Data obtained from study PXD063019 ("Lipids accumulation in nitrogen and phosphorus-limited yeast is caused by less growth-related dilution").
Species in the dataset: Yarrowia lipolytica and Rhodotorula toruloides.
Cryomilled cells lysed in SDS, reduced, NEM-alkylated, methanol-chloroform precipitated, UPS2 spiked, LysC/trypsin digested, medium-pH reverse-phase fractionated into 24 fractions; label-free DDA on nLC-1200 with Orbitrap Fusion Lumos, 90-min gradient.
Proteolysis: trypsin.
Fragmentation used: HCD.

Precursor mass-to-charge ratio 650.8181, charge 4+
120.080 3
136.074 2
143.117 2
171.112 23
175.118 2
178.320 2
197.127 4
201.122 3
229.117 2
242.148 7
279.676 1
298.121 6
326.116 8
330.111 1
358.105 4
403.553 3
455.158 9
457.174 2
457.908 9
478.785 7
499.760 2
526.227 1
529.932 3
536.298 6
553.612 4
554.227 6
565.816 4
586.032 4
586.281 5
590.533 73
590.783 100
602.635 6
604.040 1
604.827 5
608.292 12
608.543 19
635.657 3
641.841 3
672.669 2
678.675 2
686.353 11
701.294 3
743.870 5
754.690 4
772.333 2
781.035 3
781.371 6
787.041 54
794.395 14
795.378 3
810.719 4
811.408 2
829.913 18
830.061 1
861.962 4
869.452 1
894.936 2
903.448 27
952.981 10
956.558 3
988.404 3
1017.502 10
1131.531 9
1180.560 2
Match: LGAPC[Nethylmaleimide]EVFATDYHDGVLENLRR
Posterior probability: 0.99
Runners-up: nothing close
Modified residues: N-ethylmaleimide on C5 | Calculated monoisotopic mass: 2599.2489 Da | Precursor error: -2.2 ppm | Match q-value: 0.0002 | Precursor neutral mass: 2599.243 Da | Order not fixed by the main ion series: L1-G2, G15-E18, N19-R21
Fragment annotation: y19⁴⁺ iso1 at 590.78; y19⁴⁺ at 590.53; y19³⁺ at 787.04; y15²⁺ at 903.45; b2 at 171.11; y20⁴⁺ iso1 at 608.54; y14²⁺ at 829.91; y13²⁺ at 794.40; y20⁴⁺ at 608.29; y11²⁺ at 686.35; y16²⁺ at 952.98; y17²⁺ at 1017.50; y18²⁺ at 1131.53; y11³⁺ at 457.91; int PC[Nethylmaleimide]E at 455.16; int PC[Nethylmaleimide] at 326.12; y8²⁺ at 478.79; b3 at 242.15; y9²⁺ at 536.30; int PC[Nethylmaleimide]EV at 554.23; y15³⁺ at 602.64; int PC[Nethylmaleimide]-CO at 298.12; y12²⁺ at 743.87; y10²⁺ at 604.83; y18³⁺ at 754.69; int C[Nethylmaleimide]E at 358.11; y14³⁺ at 553.61; y20³⁺ at 810.72; imm. F at 120.08; y8 at 956.56; y10³⁺ at 403.55; int PC[Nethylmaleimide]EVF at 701.29; y16³⁺ at 635.66; int EV-CO at 201.12; y13³⁺ at 529.93; a2 at 143.12; imm. Y at 136.07; int PC[Nethylmaleimide]EVFA at 772.33; int C[Nethylmaleimide]EV at 457.17; y1 at 175.12; int EV at 229.12; y17³⁺ at 678.68; y15-NH3²⁺ at 894.94; y4²⁺ at 279.68; int C[Nethylmaleimide]E-CO at 330.11